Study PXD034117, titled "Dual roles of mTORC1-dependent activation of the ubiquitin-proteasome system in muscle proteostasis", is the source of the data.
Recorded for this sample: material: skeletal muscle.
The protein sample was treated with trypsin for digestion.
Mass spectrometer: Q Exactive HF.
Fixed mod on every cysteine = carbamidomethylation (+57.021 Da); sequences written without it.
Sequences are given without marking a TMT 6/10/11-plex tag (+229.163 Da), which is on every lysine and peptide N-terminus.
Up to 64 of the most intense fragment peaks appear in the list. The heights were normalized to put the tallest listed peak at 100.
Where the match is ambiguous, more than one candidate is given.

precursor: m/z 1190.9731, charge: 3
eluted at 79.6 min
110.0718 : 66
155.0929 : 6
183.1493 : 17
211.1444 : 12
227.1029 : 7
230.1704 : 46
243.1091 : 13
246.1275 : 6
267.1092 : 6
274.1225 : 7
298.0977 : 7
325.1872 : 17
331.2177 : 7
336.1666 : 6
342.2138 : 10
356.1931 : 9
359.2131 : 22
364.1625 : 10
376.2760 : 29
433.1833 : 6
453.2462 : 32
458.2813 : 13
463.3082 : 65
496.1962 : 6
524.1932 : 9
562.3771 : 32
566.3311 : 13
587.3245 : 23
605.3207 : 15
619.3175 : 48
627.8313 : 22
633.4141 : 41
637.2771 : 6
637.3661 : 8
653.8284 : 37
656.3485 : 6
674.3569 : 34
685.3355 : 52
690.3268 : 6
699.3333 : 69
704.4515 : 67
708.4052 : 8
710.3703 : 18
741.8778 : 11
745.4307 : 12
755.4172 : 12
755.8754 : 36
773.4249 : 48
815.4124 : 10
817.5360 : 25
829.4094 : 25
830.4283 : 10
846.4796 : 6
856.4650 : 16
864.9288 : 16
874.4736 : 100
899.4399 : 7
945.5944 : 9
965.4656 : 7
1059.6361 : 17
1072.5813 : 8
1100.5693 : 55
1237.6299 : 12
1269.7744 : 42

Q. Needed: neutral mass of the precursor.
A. Subtract 1.00728 from the m/z and multiply the result by 3: 3569.897 Da.

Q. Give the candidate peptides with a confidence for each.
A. EVESVTPEHCIFASNTSALPINQIAAVSK, 99%

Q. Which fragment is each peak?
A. {"immonium H": 110.0718, "int LP-CO": 183.1493, "int LP": 211.1444, "int PE": 227.1029, "tag ion": 230.1704, "int NQ": 243.1091, "int CI-CO": 246.1275, "int EH": 267.1092, "int CI": 274.1225, "int HC": 298.0977, "int PIN": 325.1872, "a1": 331.2177, "int INQ": 356.1931, "b1": 359.2131, "int PEH": 364.1625, "y1": 376.2760, "int PINQ": 453.2462, "b2": 458.2813, "y2": 463.3082, "int PEHC": 524.1932, "y3": 562.3771, "int PINQI": 566.3311, "b3": 587.3245, "b9++": 619.3175, "y4": 633.4141, "int PEHCI": 637.2771, "int PINQIA": 637.3661, "b4-H2O": 656.3485, "b4": 674.3569, "b10-H2O++": 690.3268, "b10++": 699.3333, "y5": 704.4515, "a5": 745.4307, "b5-H2O": 755.4172, "b11++": 755.8754, "b5": 773.4249, "y6": 817.5360, "b12++": 829.4094, "a6": 846.4796, "b6-H2O": 856.4650, "b13++": 864.9288, "b6": 874.4736, "b14-H2O++": 899.4399, "y7": 945.5944, "b15++": 965.4656, "y8": 1059.6361, "b8": 1100.5693, "b9": 1237.6299, "y10": 1269.7744}

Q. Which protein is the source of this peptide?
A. Trifunctional enzyme subunit alpha, mitochondrial (Hadha, Q8BMS1), residues 461 to 489.

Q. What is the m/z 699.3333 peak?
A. The ion b10++ gives the peak at m/z 699.3333; it corresponds to the first 10 residues (EVESVTPEHC), charge 2+.